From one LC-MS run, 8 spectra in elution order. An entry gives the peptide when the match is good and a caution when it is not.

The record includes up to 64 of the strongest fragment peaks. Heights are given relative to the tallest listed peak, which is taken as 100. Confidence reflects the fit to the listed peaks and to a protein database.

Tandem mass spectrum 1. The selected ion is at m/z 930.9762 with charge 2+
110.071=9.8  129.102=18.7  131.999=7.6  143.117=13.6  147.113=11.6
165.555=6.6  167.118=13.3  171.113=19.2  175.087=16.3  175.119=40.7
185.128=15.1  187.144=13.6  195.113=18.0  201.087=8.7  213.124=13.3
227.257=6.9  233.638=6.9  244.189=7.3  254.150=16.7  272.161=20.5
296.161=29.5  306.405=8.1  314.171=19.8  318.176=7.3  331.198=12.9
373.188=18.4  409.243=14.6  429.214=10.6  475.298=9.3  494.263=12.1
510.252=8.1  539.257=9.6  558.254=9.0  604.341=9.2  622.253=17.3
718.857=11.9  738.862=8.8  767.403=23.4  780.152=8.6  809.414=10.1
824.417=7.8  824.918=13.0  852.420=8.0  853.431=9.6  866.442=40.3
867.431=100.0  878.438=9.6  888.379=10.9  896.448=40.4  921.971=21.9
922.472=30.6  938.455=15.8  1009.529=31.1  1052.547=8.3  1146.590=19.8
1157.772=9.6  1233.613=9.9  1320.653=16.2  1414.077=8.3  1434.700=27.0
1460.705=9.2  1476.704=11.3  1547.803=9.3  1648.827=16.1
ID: (+42.01)-GITINSSHIEYETAKR
Estimated confidence: 85%
Lower-ranked matches: none of these (15%)
Precursor mass error: +0.1 ppm
Cleavages seen: 12 of 15
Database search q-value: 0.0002
Protein match: Elongation factor Tu (tuf, A0A2A6EK37)
Position in protein: 62-77
Precursor neutral mass: 1859.938 Da
Annotation: 175.119 = y1, 475.298 = y4, 604.341 = y5, 767.403 = y6, 896.448 = y7, 1009.529 = y8, 1146.590 = y9, 1233.613 = y10, 1320.653 = y11, 1434.700 = y12, 1648.827 = y14, 824.918 = y14^2, 213.124 = b2, 314.171 = b3, 852.420 = b8, 878.438 = y7-H2O, 195.113 = b2-H2O, 296.161 = b3-H2O, 409.243 = b4-H2O, 185.128 = a2, 921.971 = precursor-H2O^2, 110.071 = H immonium, 922.472 = precursor-H2O^2 M+1

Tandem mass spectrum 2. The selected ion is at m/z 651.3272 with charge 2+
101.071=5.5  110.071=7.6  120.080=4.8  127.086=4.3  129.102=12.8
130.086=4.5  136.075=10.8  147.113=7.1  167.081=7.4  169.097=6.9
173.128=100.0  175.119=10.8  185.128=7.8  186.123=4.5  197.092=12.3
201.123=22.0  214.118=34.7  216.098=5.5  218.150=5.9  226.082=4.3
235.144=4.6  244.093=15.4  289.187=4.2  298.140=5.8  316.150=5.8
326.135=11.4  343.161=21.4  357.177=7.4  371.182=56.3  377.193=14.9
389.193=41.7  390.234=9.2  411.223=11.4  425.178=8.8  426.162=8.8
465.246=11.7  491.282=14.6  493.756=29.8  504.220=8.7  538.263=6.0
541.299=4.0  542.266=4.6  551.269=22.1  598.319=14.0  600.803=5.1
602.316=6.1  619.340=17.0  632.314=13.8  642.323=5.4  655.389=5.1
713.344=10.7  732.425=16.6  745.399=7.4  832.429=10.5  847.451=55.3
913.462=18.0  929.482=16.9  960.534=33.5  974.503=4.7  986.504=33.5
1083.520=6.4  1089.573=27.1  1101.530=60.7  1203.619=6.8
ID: no reliable match
Precursor neutral mass: 1300.640 Da

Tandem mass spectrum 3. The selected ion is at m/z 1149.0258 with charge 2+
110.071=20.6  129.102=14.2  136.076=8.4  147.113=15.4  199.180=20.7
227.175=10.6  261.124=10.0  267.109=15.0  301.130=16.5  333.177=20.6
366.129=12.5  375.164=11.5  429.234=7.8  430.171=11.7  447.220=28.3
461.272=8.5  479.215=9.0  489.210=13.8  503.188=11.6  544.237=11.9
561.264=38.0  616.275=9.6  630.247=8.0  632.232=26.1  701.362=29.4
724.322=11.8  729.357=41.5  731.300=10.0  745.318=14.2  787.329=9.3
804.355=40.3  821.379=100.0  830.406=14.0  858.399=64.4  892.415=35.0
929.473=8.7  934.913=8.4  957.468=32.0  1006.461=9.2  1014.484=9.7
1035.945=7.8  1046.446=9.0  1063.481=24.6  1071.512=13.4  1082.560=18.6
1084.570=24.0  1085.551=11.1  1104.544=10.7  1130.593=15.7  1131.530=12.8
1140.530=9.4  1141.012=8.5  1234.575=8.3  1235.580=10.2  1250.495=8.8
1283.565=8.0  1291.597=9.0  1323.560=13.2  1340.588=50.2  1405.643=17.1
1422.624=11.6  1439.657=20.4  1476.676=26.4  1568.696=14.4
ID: LISDYHEVGGYGNAP(+15.99)FNNGEK
Estimated confidence: 65%
Lower-ranked matches: none of these (35%)
Precursor neutral mass: 2296.037 Da
Annotation: 147.113 = y1, 333.177 = y3, 447.220 = y4, 561.264 = y5, 821.379 = y7, 892.415 = y8, 1006.461 = y9, 1063.481 = y10, 1283.565 = y12, 1340.588 = y13, 1439.657 = y14, 1568.696 = y15, 934.913 = y17^2, 1035.945 = y19^2, 227.175 = b2, 429.234 = b4, 729.357 = b6, 858.399 = b7, 957.468 = b8, 1014.484 = b9, 1071.512 = b10, 1234.575 = b11, 1291.597 = b12, 1405.643 = b13, 1476.676 = b14, 129.102 = y1-H2O, 544.237 = y5-NH3, 804.355 = y7-NH3, 1046.446 = y10-NH3, 1323.560 = y13-NH3, 1422.624 = y14-NH3, 199.180 = a2, 701.362 = a6, 830.406 = a7, 929.473 = a8, 261.124 = int(P(+15.99)F), 267.109 = int(HE), 301.130 = int(YH), 366.129 = int(SDY), 375.164 = int(P(+15.99)FN), 430.171 = int(YHE), 479.215 = int(ISDY), 489.210 = int(P(+15.99)FNN), 503.188 = int(SDYH), 110.071 = H immonium, 136.076 = Y immonium, 1235.580 = b11 M+1

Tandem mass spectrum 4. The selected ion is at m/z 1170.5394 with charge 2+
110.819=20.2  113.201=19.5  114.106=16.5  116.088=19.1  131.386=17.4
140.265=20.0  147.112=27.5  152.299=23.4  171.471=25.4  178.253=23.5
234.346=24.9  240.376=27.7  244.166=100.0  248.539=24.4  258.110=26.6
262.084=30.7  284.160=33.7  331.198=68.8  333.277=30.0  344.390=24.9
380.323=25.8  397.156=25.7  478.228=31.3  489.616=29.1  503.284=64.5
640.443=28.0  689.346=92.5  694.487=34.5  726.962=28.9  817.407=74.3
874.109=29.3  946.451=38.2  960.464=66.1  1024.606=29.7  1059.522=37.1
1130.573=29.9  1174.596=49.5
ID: LSTM(+15.99)NESNC(+57.02)ITLE(+14.02)QGEATSPK
Estimated confidence: 30%
Lower-ranked matches: none of these (70%)
Precursor neutral mass: 2339.064 Da
Annotation: 147.112 = y1, 244.166 = y2, 331.198 = y3, 503.284 = y5, 689.346 = y7, 817.407 = y8, 960.464 = y9, 1174.596 = y11, 284.160 = b3-H2O, 258.110 = int(GEA), 262.084 = int(M(+15.99)N)

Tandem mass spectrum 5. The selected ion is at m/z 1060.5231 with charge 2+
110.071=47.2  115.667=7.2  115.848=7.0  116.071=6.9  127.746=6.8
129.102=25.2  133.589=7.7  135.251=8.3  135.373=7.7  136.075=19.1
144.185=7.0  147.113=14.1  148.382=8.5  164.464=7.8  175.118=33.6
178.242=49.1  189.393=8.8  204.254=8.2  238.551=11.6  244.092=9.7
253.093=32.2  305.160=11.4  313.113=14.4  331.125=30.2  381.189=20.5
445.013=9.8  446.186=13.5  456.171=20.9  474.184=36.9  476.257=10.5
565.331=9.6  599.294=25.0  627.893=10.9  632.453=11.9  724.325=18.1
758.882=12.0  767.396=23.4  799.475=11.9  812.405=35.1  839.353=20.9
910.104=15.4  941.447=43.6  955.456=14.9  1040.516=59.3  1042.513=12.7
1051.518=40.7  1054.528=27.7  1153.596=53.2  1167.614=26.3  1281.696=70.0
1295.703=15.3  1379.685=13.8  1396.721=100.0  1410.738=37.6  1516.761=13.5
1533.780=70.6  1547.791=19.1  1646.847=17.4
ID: ESNE(+14.02)LHDKLVENVNYFR
Estimated confidence: 90%
Precursor mass error: -0.8 ppm
Cleavages seen: 11 of 16
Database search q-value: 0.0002
Protein match: 2-amino-3-ketobutyrate coenzyme A ligase (kbl, A0A2G9II59)
Position in protein: 291-307
Precursor neutral mass: 2119.032 Da
Annotation: 175.118 = y1, 599.294 = y4, 812.405 = y6, 941.447 = y7, 1040.516 = y8, 1153.596 = y9, 1281.696 = y10, 1396.721 = y11, 1533.780 = y12, 767.396 = y12^2, 331.125 = b3, 474.184 = b4, 724.325 = b6, 839.353 = b7, 305.160 = y2-NH3, 1379.685 = y11-NH3, 1516.761 = y12-NH3, 758.882 = y12-NH3^2, 313.113 = b3-H2O, 456.171 = b4-H2O, 446.186 = a4, 1051.518 = precursor-H2O^2, 244.092 = int(EN), 253.093 = int(HD), 381.189 = int(HDK), 110.071 = H immonium, 136.075 = Y immonium

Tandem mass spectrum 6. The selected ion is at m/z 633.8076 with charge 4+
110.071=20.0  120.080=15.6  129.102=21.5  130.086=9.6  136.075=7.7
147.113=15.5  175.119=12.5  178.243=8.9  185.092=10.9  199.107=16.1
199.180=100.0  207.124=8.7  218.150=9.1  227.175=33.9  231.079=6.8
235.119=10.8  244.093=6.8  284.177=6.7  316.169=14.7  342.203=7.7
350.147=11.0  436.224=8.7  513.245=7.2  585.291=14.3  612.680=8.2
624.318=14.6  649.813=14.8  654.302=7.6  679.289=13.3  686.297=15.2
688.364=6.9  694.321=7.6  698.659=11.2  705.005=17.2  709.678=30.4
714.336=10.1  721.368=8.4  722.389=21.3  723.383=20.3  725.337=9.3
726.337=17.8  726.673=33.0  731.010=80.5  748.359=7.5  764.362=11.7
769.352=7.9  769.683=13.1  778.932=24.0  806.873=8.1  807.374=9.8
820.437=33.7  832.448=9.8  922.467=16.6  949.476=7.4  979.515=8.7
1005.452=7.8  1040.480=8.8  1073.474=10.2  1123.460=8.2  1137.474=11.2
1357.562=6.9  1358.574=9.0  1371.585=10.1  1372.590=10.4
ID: LLDPPLHEFVPHDEEGQE(+14.02)AM(+15.99)AK
Estimated confidence: 35%
Lower-ranked matches: none of these (65%)
Precursor neutral mass: 2531.201 Da
Annotation: 147.113 = y1, 218.150 = y2, 436.224 = y4, 764.362 = y7, 1137.474 = y10, 1371.585 = y12, 686.297 = y12^2, 698.659 = y18^3, 731.010 = y19^3, 769.352 = y20^3, 227.175 = b2, 342.203 = b3, 129.102 = y1-H2O, 130.086 = y1-NH3, 1073.474 = y10-CH4SO, 654.302 = y12-CH4SO^2, 1040.480 = b18-NH3^2, 199.180 = a2, 350.147 = int(PHD), 513.245 = int(HEFV), 624.318 = int(PLHEF), 721.368 = int(PPLHEF), 723.383 = int(PLHEFV), 110.071 = H immonium, 120.080 = F immonium, 769.683 = y20^3 M+1, 1372.590 = y12 M+1

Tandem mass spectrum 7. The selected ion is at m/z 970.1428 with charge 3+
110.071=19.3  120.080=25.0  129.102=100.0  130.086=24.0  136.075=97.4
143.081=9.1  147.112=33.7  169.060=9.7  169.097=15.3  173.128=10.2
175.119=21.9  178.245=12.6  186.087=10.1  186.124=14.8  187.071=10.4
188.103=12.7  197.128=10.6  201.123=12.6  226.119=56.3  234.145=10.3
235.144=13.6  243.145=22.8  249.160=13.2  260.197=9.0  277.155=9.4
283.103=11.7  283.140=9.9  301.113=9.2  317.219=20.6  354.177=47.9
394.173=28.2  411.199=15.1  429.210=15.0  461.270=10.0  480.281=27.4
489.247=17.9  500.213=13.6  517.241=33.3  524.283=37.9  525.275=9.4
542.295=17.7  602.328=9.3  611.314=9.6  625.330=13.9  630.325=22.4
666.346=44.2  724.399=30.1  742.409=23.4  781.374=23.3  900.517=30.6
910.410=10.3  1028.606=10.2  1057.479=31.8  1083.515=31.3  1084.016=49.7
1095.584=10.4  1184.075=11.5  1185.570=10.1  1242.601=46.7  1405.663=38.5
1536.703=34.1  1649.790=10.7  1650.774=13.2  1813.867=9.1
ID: EGNKITVPAGQYIMYGKFEDGEYGIK with an M+1 precursor
Estimated confidence: 55%
Lower-ranked matches: EGNKITVPAGQ(+0.98)YIMYGKFEDGEYGIK (25%); none of these (20%)
Precursor neutral mass: 2907.407 Da (M+1 peak)
Annotation (top candidate): 147.112 = y1, 260.197 = y2, 317.219 = y3, 480.281 = y4, 666.346 = y6, 781.374 = y7, 910.410 = y8, 1057.479 = y9, 1185.570 = y10, 1242.601 = y11, 1405.663 = y12, 1536.703 = y13, 1649.790 = y14, 1083.515 = y19^2, 187.071 = b2, 301.113 = b3, 429.210 = b4, 542.295 = b5, 742.409 = b7, 1095.584 = b11, 129.102 = y1-H2O, 130.086 = y1-NH3, 169.060 = b2-H2O, 283.103 = b3-H2O, 411.199 = b4-H2O, 524.283 = b5-H2O, 625.330 = b6-H2O, 724.399 = b7-H2O, 169.097 = int(PA), 173.128 = int(TV-CO), 186.087 = int(GQ), 186.124 = int(GK), 197.128 = int(VP), 201.123 = int(TV), 226.119 = int(PAG), 243.145 = int(NK), 249.160 = int(YI-CO), 277.155 = int(YI), 354.177 = int(PAGQ), 517.241 = int(PAGQY), 630.325 = int(PAGQYI), 120.080 = F immonium, 136.075 = Y immonium, 1084.016 = y19^2 M+1

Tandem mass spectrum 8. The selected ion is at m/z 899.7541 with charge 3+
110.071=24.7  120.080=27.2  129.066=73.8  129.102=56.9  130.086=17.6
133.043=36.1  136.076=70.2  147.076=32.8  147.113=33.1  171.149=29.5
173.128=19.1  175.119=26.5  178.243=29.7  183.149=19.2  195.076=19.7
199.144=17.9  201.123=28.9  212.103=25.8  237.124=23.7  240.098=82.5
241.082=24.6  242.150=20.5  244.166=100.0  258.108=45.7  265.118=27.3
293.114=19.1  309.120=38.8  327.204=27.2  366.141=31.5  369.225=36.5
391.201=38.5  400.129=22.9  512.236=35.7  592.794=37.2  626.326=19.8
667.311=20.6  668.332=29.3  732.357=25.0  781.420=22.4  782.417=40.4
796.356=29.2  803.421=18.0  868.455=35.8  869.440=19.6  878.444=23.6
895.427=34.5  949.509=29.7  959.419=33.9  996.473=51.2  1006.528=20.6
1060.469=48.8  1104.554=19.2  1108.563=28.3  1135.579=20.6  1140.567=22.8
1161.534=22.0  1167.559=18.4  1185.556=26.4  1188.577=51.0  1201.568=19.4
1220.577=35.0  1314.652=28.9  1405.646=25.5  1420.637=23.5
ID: EQC(+57.02)GPALRP(+15.99)IEGDVVTYEEFM(+15.99)PK
Estimated confidence: 15%
Lower-ranked matches: EQC(+57.02)GP(+15.99)ALRPIEGDVVTYEEFM(+15.99)PK (15%); none of these (70%)
Precursor neutral mass: 2696.240 Da
Annotation (top candidate): 147.113 = y1, 244.166 = y2, 391.201 = y3, 667.311 = y5, 796.356 = y6, 959.419 = y7, 1060.469 = y8, 1140.567 = y20^2, 1220.577 = y21^2, 258.108 = b2, 129.102 = y1-H2O, 130.086 = y1-NH3, 327.204 = y3-CH4SO, 732.357 = y6-CH4SO, 996.473 = y8-CH4SO, 1108.563 = y20-CH4SO^2, 1188.577 = y21-CH4SO^2, 240.098 = b2-H2O, 241.082 = b2-NH3, 400.129 = b3-H2O, 120.080 = F immonium, 133.043 = C(cam) immonium, 136.076 = Y immonium

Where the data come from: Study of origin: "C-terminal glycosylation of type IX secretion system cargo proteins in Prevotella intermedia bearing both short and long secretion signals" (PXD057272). The biological source of the sample is Prevotella intermedia ATCC 25611 = DSM 20706. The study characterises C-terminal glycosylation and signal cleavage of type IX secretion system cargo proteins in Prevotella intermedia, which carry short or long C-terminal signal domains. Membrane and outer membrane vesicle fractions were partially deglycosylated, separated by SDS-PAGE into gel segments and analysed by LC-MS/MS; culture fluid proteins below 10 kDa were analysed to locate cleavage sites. The sample: strain: ATCC 25611; medium: brain-heart infusion and tryptic soy broth with hemin, vitamin K and cysteine; time: 24 h growth. Digestion: trypsin. Acquired on Orbitrap Fusion Lumos.